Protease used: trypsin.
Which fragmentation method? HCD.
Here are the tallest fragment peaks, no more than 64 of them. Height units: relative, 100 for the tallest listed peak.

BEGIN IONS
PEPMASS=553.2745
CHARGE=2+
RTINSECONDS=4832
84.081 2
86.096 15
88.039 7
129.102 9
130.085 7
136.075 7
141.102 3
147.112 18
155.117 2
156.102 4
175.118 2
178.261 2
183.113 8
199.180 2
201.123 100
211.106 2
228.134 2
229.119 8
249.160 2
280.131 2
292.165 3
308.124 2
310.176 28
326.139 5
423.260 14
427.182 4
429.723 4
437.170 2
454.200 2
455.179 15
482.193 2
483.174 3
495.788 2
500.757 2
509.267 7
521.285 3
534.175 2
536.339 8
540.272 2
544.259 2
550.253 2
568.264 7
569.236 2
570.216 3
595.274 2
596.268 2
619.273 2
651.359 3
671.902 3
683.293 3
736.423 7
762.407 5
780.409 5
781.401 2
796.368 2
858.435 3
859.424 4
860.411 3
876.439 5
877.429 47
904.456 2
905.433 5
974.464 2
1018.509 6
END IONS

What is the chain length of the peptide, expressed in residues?
The peptide is 9 residues long.

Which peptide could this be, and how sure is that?
DIN(-17.03)EDILYK
Match confidence: 90%

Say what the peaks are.
147.11: y1 | 310.18: y2 | 423.26: y3 | 536.34: y4 | 651.36: y5 | 780.41: y6 | 877.43: y7 | 229.12: b2 | 326.14: b3 | 455.18: b4 | 570.22: b5 | 683.29: b6 | 796.37: b7 | 129.10: y1-H2O | 130.09: y1-NH3 | 292.17: y2-H2O | 762.41: y6-H2O | 859.42: y7-H2O | 860.41: y7-NH3 | 211.11: b2-H2O | 308.12: b3-H2O | 437.17: b4-H2O | 88.04: a1 | 201.12: a2 | 427.18: a4 | 544.26: precursor-H2O^2 | 84.08: imm K-NH3 | 86.10: imm L/I | 136.08: imm Y

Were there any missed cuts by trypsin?
No, none.

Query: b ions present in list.
b2, b3, b4, b5, b6 and b7.